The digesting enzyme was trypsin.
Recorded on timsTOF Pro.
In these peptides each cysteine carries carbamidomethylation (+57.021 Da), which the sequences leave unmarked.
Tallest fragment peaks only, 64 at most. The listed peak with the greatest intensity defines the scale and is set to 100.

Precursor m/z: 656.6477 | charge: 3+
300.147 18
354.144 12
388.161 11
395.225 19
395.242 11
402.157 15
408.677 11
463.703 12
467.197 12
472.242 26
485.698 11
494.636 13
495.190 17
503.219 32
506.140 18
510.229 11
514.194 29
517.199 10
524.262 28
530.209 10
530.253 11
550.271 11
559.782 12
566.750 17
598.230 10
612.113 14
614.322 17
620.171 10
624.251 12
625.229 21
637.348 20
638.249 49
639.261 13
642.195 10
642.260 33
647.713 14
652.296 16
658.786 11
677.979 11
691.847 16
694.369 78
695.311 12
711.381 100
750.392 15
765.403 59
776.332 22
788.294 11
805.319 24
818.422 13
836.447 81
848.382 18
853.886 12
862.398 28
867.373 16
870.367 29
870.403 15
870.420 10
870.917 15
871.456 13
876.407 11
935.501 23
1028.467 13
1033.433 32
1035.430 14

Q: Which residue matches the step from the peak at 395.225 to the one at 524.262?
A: The two peaks differ by 129.037; this matches glutamate (E), residue mass 129.043.

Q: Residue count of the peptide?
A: 17 amino acid residues.

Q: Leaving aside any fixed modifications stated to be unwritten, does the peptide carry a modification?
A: No reportable modification.

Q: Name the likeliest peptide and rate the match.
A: DLQDNHFYVAAGLETFK
Posterior probability: 99%
Other candidates: -

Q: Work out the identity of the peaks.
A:
395.225  y3 +TFK
524.262  y4 +E
637.348  y5 +L
694.369  y6 +G
765.403  y7 +A
836.447  y8 +A
935.501  y9 +V
691.847  y12²⁺ +HFY
870.420  y15²⁺ +QDN
870.367  b7
1033.433  b8 +Y
566.750  b9²⁺ +V
818.422  y8-H2O
614.322  y11-H2O²⁺
495.190  int(QDNH)
870.917  y15²⁺ isotope

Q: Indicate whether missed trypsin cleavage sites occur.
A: The peptide contains none.

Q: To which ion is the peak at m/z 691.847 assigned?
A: Peak m/z 691.847 -> y12²⁺: the last 12 residues (HFYVAAGLETFK), charge 2+.